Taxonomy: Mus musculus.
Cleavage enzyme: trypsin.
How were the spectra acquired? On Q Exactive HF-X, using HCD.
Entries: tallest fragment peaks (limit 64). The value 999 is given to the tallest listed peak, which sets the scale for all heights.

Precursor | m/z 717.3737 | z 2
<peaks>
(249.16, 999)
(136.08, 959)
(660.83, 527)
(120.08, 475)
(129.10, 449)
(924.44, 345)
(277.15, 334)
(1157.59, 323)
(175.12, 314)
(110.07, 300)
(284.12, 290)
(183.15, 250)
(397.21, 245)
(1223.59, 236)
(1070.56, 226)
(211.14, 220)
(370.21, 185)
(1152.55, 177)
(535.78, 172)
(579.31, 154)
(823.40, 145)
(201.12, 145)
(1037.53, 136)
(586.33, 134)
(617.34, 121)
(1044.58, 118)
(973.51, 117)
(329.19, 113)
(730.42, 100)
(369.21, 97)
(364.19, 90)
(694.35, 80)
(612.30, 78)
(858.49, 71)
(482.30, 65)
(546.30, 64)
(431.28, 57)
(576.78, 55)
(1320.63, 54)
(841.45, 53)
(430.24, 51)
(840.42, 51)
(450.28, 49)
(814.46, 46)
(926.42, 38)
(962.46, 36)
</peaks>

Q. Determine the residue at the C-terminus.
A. Arginine [R].

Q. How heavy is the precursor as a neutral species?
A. Using (m/z − 1.00728) × 2, the mass is 1432.733 Da.

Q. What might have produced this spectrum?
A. LPADITEDEFKR (prob. 90%)

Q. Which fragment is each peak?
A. 120.08 (F immonium), 175.12 (y1), 183.15 (a2), 211.14 (b2), 284.12 (int. PAD), 369.21 (a4), 397.21 (b4), 450.28 (y3), 576.78 (y9++), 612.30 (y10++), 660.83 (y11++), 694.35 (y5), 823.40 (y6), 924.44 (y7), 1037.53 (y8), 1152.55 (y9), 1223.59 (y10)

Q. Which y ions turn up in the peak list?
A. y1, y3, y5, y6, y7, y8, y9, y10 and y11.

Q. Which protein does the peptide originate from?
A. Splicing factor, proline- and glutamine-rich (Sfpq, Q8VIJ6), residues 296 to 307.

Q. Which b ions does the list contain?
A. b2 and b4.